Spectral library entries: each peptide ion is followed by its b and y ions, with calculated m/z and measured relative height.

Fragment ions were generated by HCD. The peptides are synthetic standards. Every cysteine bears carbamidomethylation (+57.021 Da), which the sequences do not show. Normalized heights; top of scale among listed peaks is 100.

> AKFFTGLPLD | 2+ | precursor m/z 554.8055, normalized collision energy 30
Peak: 134.045 / 18 y1
Peak: 200.139 / 9 b2
Peak: 247.129 / 14 y2
Peak: 344.182 / 100 y3
Peak: 347.208 / 4 b3
Peak: 383.218 / 4 b7++
Peak: 431.745 / 9 b8++
Peak: 494.276 / 5 b4
Peak: 595.324 / 4 b5
Peak: 652.345 / 9 b6
Peak: 765.429 / 86 b7
Peak: 862.482 / 7 b8
Peak: 975.566 / 6 b9

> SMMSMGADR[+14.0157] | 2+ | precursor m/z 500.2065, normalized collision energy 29
Peak: 189.135 / 13 y1
Peak: 219.080 / 58 b2
Peak: 282.134 / 2 y5++
Peak: 304.162 / 2 y2
Peak: 350.120 / 6 b3
Peak: 375.199 / 4 y3
Peak: 391.170 / 4 y7++
Peak: 432.220 / 44 y4
Peak: 437.152 / 3 b4
Peak: 563.261 / 36 y5
Peak: 650.293 / 100 y6
Peak: 781.333 / 100 y7

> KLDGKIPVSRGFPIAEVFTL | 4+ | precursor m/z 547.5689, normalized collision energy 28
Peak: 132.102 / 39 y1
Peak: 233.150 / 46 y2
Peak: 271.668 / 1 b5++
Peak: 328.211 / 5 b6++
Peak: 357.213 / 3 b3
Peak: 380.218 / 2 y3
Peak: 465.942 / 4 b13+++
Peak: 503.636 / 4 b14+++
Peak: 527.315 / 12 b15+++
Peak: 542.330 / 7 b5
Peak: 570.330 / 64 b16+++
Peak: 603.352 / 23 b17+++
Peak: 649.883 / 4 b12++
Peak: 652.375 / 4 b18+++
Peak: 655.414 / 7 b6
Peak: 686.058 / 18 b19+++
Peak: 687.058 / 2 y19+++
Peak: 754.951 / 9 b14++
Peak: 790.470 / 12 b15++
Peak: 854.991 / 100 b16++
Peak: 904.525 / 72 b17++
Peak: 978.059 / 10 b18++

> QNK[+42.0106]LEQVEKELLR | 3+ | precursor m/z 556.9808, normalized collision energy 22
Peak: 175.119 / 2 y1
Peak: 243.109 / 6 b2
Peak: 288.203 / 2 y2
Peak: 329.716 / 8 y5++
Peak: 394.237 / 5 y6++
Peak: 401.287 / 5 y3
Peak: 413.214 / 4 b3
Peak: 443.771 / 9 y7++
Peak: 507.801 / 29 y8++
Peak: 530.330 / 7 y4
Peak: 572.322 / 100 y9++
Peak: 628.864 / 88 y10++
Peak: 655.341 / 1 b5
Peak: 658.425 / 4 y5
Peak: 713.917 / 39 y11++
Peak: 770.938 / 15 y12++
Peak: 783.400 / 1 b6
Peak: 787.467 / 2 y6
Peak: 886.536 / 4 y7

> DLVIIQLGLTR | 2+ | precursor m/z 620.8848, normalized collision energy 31
Peak: 175.119 / 8 y1
Peak: 229.118 / 93 b2
Peak: 276.167 / 6 y2
Peak: 328.187 / 86 b3
Peak: 389.251 / 7 y3
Peak: 400.753 / 5 y7++
Peak: 441.271 / 26 b4
Peak: 446.272 / 38 y4
Peak: 506.829 / 2 y9++
Peak: 554.355 / 5 b5
Peak: 559.356 / 26 y5
Peak: 682.413 / 3 b6
Peak: 687.415 / 61 y6
Peak: 800.499 / 100 y7
Peak: 852.519 / 1 b8
Peak: 913.583 / 96 y8
Peak: 1012.651 / 21 y9

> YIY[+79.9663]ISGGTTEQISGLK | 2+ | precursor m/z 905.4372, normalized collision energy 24
Peak: 147.113 / 7 y1
Peak: 277.155 / 17 b2
Peak: 317.218 / 6 y3
Peak: 404.250 / 7 y4
Peak: 517.334 / 5 y5
Peak: 520.184 / 78 b3
Peak: 633.268 / 46 b4
Peak: 720.300 / 20 b5
Peak: 767.363 / 21 y14++
Peak: 823.905 / 5 y15++
Peak: 875.483 / 5 y8
Peak: 1033.552 / 18 y10
Peak: 1090.574 / 48 y11
Peak: 1177.606 / 100 y12
Peak: 1290.690 / 31 y13
Peak: 1533.720 / 24 y14